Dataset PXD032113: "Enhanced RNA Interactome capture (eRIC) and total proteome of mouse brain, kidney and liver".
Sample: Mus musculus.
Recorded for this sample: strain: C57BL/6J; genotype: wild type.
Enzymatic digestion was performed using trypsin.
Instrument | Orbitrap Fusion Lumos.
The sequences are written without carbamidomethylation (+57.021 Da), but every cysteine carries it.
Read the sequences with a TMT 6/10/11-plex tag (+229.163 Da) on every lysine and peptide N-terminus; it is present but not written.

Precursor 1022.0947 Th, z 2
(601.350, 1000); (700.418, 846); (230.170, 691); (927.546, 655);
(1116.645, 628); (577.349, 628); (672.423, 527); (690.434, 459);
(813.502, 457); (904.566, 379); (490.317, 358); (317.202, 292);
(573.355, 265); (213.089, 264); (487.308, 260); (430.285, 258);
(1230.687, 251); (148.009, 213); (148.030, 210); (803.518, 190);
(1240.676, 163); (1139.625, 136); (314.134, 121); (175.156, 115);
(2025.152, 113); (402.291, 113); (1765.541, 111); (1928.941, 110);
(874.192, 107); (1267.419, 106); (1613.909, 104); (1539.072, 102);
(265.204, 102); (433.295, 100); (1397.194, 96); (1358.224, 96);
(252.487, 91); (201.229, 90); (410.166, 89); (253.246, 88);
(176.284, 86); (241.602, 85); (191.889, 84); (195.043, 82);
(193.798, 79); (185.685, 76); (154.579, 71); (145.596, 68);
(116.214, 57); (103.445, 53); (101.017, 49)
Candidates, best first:
* SLGNVINPDTIISGGK 99%
Explained intensity: 78% | Bond coverage: 13 of 15 | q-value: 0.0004 | Neutral mass: 2042.175 Da | Order not fixed by the main ion series: P8-D9, G15-K16
Labelled peaks: 213.089 [int(PD)], 230.170 [tag ion], 314.134 [int(PDT)], 317.202 [b1], 402.291 [a2], 430.285 [b2], 433.295 [y2], 487.308 [b3], 490.317 [y3], 573.355 [a4], 577.349 [y4], 601.350 [b4], 672.423 [y5-H2O], 690.434 [y5], 700.418 [b5], 803.518 [y6], 813.502 [b6], 904.566 [y7], 927.546 [b7], 1116.645 [y9], 1139.625 [b9], 1230.687 [y10], 1240.676 [b10], 1613.909 [y14]